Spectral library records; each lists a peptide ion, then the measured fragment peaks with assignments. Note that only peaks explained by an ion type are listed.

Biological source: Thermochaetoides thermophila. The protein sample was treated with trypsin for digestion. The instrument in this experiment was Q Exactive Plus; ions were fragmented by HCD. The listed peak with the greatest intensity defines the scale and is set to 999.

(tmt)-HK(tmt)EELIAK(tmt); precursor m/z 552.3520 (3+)
- 110.0710 426 "imm H"
- 230.1696 999 "intact tag"
- 362.7458 147 "b2^2"
- 367.2279 105 "b1"
- 376.2743 517 "y1"
- 427.2671 218 "b3^2"
- 447.3114 391 "y2"
- 491.7891 472 "b4^2"
- 546.3474 95 "parent-18^3"
- 548.3302 395 "b5^2"
- 560.3952 270 "y3"
- 604.8710 276 "b6^2"
- 640.3908 115 "b7^2"
- 644.9155 299 "y7^2"
- 673.4782 209 "y4"
- 802.5240 120 "y5"
- 931.5648 92 "y6"
How sure: 0.99

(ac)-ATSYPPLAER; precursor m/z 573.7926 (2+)
- 114.0547 38 "b1"
- 136.0754 105 "imm Y"
- 175.1186 64 "y1"
- 197.0917 105 "b2-18"
- 215.1022 48 "b2"
- 274.1387 10 "a3"
- 284.1234 233 "b3-18"
- 293.1708 49 "y5^2"
- 302.1338 37 "b3"
- 308.1962 16 "internal PPL"
- 341.6969 142 "y6^2"
- 375.1971 17 "y3"
- 379.2331 17 "internal PPLA"
- 447.1865 18 "b4-18"
- 488.2807 28 "y4"
- 508.2768 26 "internal PPLAE"
- 568.3072 20 "y5-17"
- 585.3345 192 "y5"
- 664.3766 30 "y6-18"
- 665.3613 76 "y6-17"
- 682.3872 999 "y6"
- 845.4513 124 "y7"
- 932.4828 77 "y8"
How sure: 0.99

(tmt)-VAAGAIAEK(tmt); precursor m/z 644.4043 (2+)
- 230.1696 999 "intact tag"
- 271.1401 33 "internal AAGA"
- 301.2428 393 "a1"
- 329.2377 653 "b1"
- 372.2796 87 "a2"
- 376.2747 562 "y1"
- 400.2746 508 "b2"
- 443.3177 60 "a3"
- 471.3119 379 "b3"
- 487.3071 26 "y2-18"
- 505.3173 263 "y2"
- 528.3331 237 "b4"
- 571.3790 193 "a5"
- 576.3541 500 "y3"
- 599.3704 480 "b5"
- 635.4004 126 "parent-18^2"
- 684.4594 42 "a6"
- 689.4382 289 "y4"
- 712.4543 395 "b6"
- 760.4760 138 "y5"
- 783.4908 235 "b7"
- 817.4965 544 "y6"
- 888.5337 466 "y7"
- 912.5336 276 "b8"
- 959.5707 938 "y8"
How sure: 0.99

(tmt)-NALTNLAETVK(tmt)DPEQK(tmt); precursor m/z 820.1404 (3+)
- 230.1695 953 "intact tag"
- 376.2745 687 "y1"
- 415.2552 112 "b2"
- 504.3348 131 "y2"
- 528.3320 124 "b3"
- 701.9203 132 "y8^2"
- 702.4211 171 "y8^2 13C"
- 730.4286 999 "y4"
- 766.4454 131 "y9^2"
- 793.4496 115 "y10-17^2"
- 807.4818 160 "b11^2"
- 814.1392 162 "parent-18^3"
- 845.4568 118 "y5"
- 864.9971 704 "b12^2"
- 1058.1040 251 "y15^2"
How sure: 0.99

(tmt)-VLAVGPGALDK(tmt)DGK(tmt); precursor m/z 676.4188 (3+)
- 230.1696 979 "intact tag"
- 301.2429 283 "a1"
- 329.2376 563 "b1"
- 376.2746 526 "y1"
- 433.2958 999 "y2"
- 442.3217 390 "b2"
- 453.2936 836 "y4^2"
- 513.3589 585 "b3"
- 548.3235 192 "y3"
- 612.4274 495 "b4"
- 669.4480 341 "b5"
- 679.9054 359 "y9^2"
- 708.4152 702 "y10^2"
- 740.4706 113 "b11^2"
- 740.9671 113 "b11^2 13C"
- 757.9507 472 "y11^2"
- 793.4689 362 "y12^2"
- 797.9805 784 "b12^2"
- 850.0101 599 "y13^2"
- 1122.6727 280 "b10"
How sure: 0.99

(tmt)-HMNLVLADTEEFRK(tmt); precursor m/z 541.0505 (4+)
- 104.0526 25 "imm M"
- 185.1644 29 "internal LV-28"
- 213.1593 15 "internal LV"
- 230.1696 68 "intact tag"
- 249.6378 18 "b2^2"
- 306.6589 563 "b3^2"
- 339.2334 13 "a1"
- 340.2248 47 "y3^2"
- 363.2009 264 "b4^2"
- 367.2278 120 "b1"
- 376.2744 59 "y1"
- 404.7468 22 "y4^2"
- 412.7347 31 "b5^2"
- 498.2686 82 "b2"
- 515.3497 16 "y2-17"
- 519.7913 252 "y6^2"
- 568.7932 12 "y7-17^2"
- 577.3049 189 "y7^2"
- 584.3155 15 "a3"
- 612.3118 324 "b3"
- 660.3599 15 "y9-18^2"
- 660.8572 16 "y9-17^2"
- 662.4185 28 "y3-17"
- 669.3655 999 "y9^2"
- 697.4003 55 "a4"
- 718.8999 284 "y10^2"
- 725.3954 224 "b4"
- 775.4420 48 "y11^2"
- 791.4621 27 "y4-17"
- 824.4636 77 "b5"
- 920.5039 13 "y5-17"
How sure: 0.99